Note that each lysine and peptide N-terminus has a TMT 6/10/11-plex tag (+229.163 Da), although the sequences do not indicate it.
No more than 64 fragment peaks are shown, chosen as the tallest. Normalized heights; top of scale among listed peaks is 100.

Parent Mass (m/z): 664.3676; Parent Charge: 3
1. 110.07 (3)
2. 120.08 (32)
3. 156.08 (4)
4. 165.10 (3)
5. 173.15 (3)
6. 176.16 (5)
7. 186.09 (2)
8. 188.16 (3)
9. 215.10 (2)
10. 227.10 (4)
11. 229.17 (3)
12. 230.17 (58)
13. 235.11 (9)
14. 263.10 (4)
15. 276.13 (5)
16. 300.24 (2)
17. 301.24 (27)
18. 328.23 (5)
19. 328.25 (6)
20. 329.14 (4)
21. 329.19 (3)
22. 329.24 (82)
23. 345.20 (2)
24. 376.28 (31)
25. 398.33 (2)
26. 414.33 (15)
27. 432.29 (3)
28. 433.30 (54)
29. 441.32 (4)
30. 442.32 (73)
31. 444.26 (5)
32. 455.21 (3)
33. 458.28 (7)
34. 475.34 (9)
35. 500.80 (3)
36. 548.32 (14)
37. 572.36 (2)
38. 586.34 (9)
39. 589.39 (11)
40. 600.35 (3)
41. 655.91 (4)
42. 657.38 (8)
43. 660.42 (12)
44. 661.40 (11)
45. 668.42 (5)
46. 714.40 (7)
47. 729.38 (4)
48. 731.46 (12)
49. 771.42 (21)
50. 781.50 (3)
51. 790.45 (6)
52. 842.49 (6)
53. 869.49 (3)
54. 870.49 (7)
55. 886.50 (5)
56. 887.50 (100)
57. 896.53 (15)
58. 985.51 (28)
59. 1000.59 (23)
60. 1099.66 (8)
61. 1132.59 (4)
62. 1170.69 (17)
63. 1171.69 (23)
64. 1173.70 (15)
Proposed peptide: LDQAGGVDFQAANVK
Match confidence: 99%
Modifications: only the fixed ones
Chemical formula: C82[13C]8H145N21[15N]2O27
Precursor error: -4.0 ppm
Explained intensity: 31%
Backbone bonds with an ion: 13 of 14
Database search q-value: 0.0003
Protein's organism: Equus caballus
Precursor neutral mass: 1990.081 Da
Order not fixed by the main ion series: L1-D2
Assigned peaks: whole tag (230.17); immonium F (120.08); y1 (376.28); b8 (985.51); b6 (771.42); y4 (660.42); y5 (731.46); y3 (589.39); y2 (475.34); b3 (586.34); b4 (657.38); b5 (714.40); b7 (870.49); b2 (458.28); y6-17 (842.49); b9 (1132.59); internal-GGVD (329.14); internal-AGG (186.09); y3-17 (572.36)

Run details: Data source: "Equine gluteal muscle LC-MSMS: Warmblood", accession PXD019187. Taxon: Equus caballus. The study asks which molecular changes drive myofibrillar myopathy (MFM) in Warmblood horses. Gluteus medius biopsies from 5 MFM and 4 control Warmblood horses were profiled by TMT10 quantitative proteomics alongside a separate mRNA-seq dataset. Experimental condition: strain: Warmblood; material: gluteus medius muscle; mixed groups: myofibrillar myopathy and control horses in one TMT10 set; extract: RIPA buffer protein extract, tryptic peptides. Protease: trypsin. The instrument in this experiment was Q Exactive HF.